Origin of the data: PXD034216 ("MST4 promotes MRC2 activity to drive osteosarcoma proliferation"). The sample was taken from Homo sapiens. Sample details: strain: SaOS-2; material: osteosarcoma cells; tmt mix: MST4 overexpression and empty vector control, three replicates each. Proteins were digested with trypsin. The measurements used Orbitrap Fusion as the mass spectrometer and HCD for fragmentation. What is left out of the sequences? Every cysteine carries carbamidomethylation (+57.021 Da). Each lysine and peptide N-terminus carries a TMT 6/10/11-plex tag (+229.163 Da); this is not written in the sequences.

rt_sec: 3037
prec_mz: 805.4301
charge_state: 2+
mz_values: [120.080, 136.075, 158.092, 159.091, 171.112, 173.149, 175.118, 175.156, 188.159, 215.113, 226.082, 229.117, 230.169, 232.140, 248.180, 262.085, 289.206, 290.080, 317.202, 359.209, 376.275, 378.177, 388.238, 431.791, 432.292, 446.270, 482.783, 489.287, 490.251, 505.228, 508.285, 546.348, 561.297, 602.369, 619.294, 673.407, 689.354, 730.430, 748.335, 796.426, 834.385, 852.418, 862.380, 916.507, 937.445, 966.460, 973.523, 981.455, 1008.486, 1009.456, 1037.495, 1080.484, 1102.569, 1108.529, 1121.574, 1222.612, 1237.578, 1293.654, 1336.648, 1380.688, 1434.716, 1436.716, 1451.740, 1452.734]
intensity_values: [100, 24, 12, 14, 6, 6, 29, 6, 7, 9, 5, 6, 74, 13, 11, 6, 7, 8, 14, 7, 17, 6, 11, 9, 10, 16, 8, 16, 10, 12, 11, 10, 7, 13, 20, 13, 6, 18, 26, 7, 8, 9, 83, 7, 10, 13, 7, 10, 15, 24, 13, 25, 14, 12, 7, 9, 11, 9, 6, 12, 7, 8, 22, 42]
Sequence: SATLAGWGELYGR
Reliability: 0.99
Molecular formula: C70[13C]4H113N18[15N]O21; Theoretical neutral mass: 1608.8463 Da; Precursor error: -0.4 ppm; Share of listed intensity explained: 37%; Protein match: Phosphatidylinositol-3,5-bisphosphate 3-phosphatase MTMR14 (MTMR14, Q8NCE2); Protein positions: 144-156; Species: Homo sapiens; Observed mass: 1608.846 Da; Order taken from the database: L10-Y11
Peaks accounted for: 136.075 immonium Y | 158.092 y1-NH3 | 159.091 immonium W | 175.118 y1 | 215.113 y2-NH3 | 230.169 intact tag | 232.140 y2 | 289.206 a1 | 317.202 b1 | 378.177 y3-NH3 | 388.238 b2 | 489.287 b3 | 508.285 y4 | 602.369 b4 | 673.407 b5 | 730.430 b6 | 796.426 parent-H2O^2 | 916.507 b7 | 937.445 y8 | 973.523 b8 | 1008.486 y9 | 1102.569 b9 | 1121.574 y10 | 1222.612 y11 | 1293.654 y12